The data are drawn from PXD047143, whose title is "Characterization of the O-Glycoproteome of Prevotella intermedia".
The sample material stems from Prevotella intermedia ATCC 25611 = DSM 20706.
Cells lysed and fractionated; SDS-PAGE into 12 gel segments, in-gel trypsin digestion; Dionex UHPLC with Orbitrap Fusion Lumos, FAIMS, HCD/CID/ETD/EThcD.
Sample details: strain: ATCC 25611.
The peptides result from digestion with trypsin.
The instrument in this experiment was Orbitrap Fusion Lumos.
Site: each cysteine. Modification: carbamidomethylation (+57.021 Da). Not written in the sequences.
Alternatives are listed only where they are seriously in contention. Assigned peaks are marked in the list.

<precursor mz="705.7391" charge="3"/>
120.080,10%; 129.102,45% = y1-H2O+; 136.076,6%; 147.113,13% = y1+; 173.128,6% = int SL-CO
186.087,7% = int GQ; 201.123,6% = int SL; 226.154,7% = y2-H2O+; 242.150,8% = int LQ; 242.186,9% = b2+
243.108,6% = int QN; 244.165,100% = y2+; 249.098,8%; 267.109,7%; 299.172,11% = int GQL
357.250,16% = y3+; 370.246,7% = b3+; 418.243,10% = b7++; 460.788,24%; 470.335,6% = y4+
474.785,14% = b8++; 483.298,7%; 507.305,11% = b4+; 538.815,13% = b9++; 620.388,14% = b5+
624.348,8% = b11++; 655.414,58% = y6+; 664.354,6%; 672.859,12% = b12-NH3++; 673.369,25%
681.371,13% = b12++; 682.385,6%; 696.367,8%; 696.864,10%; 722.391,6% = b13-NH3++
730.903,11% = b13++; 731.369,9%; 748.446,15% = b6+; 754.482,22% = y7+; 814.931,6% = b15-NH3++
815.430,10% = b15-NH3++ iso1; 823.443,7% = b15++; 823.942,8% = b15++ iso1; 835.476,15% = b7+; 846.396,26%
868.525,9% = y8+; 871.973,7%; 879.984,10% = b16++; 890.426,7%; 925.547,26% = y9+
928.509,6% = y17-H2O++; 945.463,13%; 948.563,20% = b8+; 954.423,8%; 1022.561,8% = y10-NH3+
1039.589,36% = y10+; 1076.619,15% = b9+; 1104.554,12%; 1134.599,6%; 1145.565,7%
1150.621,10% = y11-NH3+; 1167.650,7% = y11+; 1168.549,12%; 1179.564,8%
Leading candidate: LKQHLQSLQNGNVGQLLPK (0.99)
Formula: C93H159N29O27 | Calculated monoisotopic mass: 2114.1960 Da | Error: -0.3 ppm | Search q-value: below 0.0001 | Order taken from the database: L1-K2, G14-Q15
Apparently also in the isolation window: ETSFVDGQEIER, charge 2, m/z 705.33; its peaks: y6+ (731.369) | y7+ (846.396) | y8+ (945.463) | y10+ (1179.564)